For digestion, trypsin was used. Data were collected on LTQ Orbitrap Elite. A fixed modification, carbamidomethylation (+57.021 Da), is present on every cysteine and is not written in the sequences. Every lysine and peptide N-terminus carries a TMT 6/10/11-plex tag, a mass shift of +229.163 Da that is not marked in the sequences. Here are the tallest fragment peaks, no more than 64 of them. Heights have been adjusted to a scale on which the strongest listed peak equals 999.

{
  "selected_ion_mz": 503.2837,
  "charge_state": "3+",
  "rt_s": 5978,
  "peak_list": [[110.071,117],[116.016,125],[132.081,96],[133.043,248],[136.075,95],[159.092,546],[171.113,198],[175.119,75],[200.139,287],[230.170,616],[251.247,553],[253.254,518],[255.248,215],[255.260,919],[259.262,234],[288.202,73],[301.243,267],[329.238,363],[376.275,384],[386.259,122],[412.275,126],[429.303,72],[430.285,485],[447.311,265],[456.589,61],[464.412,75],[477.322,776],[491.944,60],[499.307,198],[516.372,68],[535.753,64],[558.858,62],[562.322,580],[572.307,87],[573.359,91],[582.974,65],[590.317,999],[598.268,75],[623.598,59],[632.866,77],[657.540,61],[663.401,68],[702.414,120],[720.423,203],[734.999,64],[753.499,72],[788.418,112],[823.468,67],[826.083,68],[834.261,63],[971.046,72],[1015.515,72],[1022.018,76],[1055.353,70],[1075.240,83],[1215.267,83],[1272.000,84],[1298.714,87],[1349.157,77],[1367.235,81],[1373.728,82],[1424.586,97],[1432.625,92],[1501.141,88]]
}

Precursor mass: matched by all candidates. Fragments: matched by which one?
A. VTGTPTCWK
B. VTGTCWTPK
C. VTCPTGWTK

Candidate C.

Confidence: almost certain, 99%
Ion assignments:
133.043  Imm-C(cam)
159.092  Imm-W
230.170  intact tag
301.243  a1
329.238  b1
376.275  y1
412.275  b2-H2O
430.285  b2
477.322  y2
562.322  a3
572.307  b3-H2O
590.317  b3
663.401  y3
702.414  y4-H2O
720.423  y4
788.418  b5